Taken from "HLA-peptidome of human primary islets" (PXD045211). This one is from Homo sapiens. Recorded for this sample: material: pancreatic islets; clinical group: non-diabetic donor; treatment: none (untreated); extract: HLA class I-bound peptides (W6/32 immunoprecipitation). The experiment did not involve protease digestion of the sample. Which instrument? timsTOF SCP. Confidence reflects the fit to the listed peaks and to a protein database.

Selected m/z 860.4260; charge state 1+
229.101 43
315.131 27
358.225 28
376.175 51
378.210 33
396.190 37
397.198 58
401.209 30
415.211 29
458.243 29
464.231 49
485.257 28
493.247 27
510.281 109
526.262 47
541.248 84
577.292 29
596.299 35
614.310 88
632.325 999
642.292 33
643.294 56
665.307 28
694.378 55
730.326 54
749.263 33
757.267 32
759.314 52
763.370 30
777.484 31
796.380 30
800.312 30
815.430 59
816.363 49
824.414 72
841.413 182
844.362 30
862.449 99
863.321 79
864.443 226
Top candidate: PMPASGTSL
Probability: 0.99
Molecular formula: C36H61N9O13S
Precursor error: +9.0 ppm
Intensity explained: 44%
Cleavages seen: 5 of 8
Observed mass: 859.419 Da
Residues the ladder does not order: P3-A4, S5-G6, S8-L9
Fragment assignments: 229.101 is b2; 397.198 is b4; 464.231 is y5; 541.248 is b6; 614.310 is y7-18; 632.325 is y7; 642.292 is b7; 763.370 is y8